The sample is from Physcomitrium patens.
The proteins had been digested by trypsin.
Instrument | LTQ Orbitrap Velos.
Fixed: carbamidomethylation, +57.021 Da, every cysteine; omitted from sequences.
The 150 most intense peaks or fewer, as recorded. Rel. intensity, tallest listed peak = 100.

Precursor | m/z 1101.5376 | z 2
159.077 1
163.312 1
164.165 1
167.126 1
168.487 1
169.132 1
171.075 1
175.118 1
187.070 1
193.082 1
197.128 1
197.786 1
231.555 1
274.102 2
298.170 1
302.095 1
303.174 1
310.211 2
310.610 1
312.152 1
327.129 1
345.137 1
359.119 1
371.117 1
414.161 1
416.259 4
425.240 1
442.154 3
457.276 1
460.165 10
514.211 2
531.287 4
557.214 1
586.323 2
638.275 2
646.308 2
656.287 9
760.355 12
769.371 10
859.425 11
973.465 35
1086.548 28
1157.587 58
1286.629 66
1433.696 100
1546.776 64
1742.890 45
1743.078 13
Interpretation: TGDADPVLFEALNVNDDLQR
Est. probability: 0.99
Close rivals: n/a
Mods: none
Calculated mass: 2201.0600 Da
Precursor mass error: +0.3 ppm
Cleavages seen: 18 of 19
Protein match: VHS domain-containing protein (LOC112288537, A0A2K1L8Y9)
Position in protein: 287-306
Organism: Physcomitrium patens
Marked peaks: 159.077 = b(2), 169.132 = PV-CO internal, 175.118 = y(1), 187.070 = DA internal, 197.128 = PV internal, 274.102 = b(3), 302.095 = DAD internal, 303.174 = y(2), 310.211 = PVL internal, 312.152 = DPV internal, 327.129 = b(4)-H2O, 345.137 = b(4), 359.119 = GDAD internal, 416.259 = y(3), 425.240 = DPVL internal, 442.154 = b(5)-H2O, 457.276 = PVLF internal, 460.165 = b(5), 531.287 = y(4), 557.214 = b(6), 586.323 = PVLFE internal, 638.275 = b(7)-H2O, 646.308 = y(5), 656.287 = b(7), 760.355 = y(6), 769.371 = b(8), 859.425 = y(7), 973.465 = y(8), 1086.548 = y(9), 1157.587 = y(10), 1286.629 = y(11), 1433.696 = y(12), 1546.776 = y(13), 1742.890 = y(15)